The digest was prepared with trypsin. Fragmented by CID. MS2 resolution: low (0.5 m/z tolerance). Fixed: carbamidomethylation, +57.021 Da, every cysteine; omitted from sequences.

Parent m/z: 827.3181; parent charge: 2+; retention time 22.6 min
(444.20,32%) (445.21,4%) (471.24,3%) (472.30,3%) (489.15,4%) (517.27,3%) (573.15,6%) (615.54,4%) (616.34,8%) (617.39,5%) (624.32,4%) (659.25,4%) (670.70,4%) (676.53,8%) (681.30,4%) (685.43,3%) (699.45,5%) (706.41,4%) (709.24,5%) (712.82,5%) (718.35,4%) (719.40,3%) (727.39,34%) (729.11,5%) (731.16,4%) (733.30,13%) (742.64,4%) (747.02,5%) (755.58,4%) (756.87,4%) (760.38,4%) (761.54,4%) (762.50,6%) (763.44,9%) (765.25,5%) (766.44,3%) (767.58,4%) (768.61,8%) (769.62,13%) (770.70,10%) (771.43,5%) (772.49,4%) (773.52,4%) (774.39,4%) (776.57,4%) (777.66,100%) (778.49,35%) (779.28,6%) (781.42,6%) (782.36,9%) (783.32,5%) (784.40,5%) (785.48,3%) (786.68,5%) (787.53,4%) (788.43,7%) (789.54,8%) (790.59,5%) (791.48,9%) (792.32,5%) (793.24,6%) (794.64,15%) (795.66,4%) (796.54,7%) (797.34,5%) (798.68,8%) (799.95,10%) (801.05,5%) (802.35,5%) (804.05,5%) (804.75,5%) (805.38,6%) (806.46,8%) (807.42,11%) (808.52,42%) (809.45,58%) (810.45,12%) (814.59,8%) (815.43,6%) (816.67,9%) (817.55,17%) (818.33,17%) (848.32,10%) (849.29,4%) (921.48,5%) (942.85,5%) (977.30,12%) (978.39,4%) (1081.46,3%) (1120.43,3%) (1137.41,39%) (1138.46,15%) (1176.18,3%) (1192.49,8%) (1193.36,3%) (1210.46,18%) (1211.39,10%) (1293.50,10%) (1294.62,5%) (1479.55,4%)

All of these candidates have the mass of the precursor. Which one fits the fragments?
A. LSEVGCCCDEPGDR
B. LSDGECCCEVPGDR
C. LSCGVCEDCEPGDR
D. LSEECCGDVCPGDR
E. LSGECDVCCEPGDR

Answer: C
Matching b and y ions: 9 for A, 5 for B, 16 for C, 7 for D and 10 for E.

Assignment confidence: 0.99
Peak annotations:
y4	444.20
y4 isotope	445.21
b5	517.27
b6-H2O	659.25
y12++	727.39
y6	733.30
b7	806.46
y7	848.32
y7 isotope	849.29
b8	921.48
y8	977.30
y8 isotope	978.39
b9	1081.46
y9-NH3	1120.43
y9	1137.41
y9 isotope	1138.46
b10-H2O	1192.49
b10-H2O isotope	1193.36
b10	1210.46
b10 isotope	1211.39
y11	1293.50
y11 isotope	1294.62
b13	1479.55